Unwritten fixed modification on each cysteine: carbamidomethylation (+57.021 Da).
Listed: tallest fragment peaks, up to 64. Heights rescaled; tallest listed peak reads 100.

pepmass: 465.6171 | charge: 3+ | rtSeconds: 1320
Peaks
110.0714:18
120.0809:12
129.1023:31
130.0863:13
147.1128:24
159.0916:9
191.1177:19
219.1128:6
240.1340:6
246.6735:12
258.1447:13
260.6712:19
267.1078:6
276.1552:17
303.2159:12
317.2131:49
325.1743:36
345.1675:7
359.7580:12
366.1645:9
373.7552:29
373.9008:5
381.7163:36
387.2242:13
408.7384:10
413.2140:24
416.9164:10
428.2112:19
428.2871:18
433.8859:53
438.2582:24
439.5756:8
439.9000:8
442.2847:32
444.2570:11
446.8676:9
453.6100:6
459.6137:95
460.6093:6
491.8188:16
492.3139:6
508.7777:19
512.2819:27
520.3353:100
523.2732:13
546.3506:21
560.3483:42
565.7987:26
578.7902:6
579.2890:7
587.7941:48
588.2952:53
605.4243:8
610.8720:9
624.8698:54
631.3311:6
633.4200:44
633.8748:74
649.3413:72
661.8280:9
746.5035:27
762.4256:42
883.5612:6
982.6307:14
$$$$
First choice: LRIHILHVHEK (0.99)
Precursor mass error: -0.8 ppm
Matched intensity: 62%
Backbone bonds with an ion: 7 of 10
Assigned peaks: 520.3353 -> b4, 459.6137 -> p-H2O^3+, 649.3413 -> y5, 624.8698 -> b10^2+, 317.2131 -> b5^2+, 633.4200 -> b5, 560.3483 -> b9^2+, 762.4256 -> y6, 381.7163 -> y6^2+, 325.1743 -> y5^2+, 442.2847 -> b7^2+, 129.1023 -> y1-H2O, 373.7552 -> b6^2+, 512.2819 -> y4, 746.5035 -> b6, 147.1128 -> y1, 438.2582 -> y7^2+, 413.2140 -> y3, 260.6712 -> b4^2+, 110.0714 -> immonium H, 276.1552 -> y2, 491.8188 -> b8^2+, 982.6307 -> b8, 258.1447 -> y2-H2O, 130.0863 -> y1-NH3, 605.4243 -> a5, 631.3311 -> y5-H2O, 267.1078 -> int(HE), 883.5612 -> b7

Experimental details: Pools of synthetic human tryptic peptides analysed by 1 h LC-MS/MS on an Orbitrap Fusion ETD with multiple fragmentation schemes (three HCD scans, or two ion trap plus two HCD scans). Recorded for this sample: run type: standard. Fragmentation method: HCD. These are synthetic peptides, not a digest.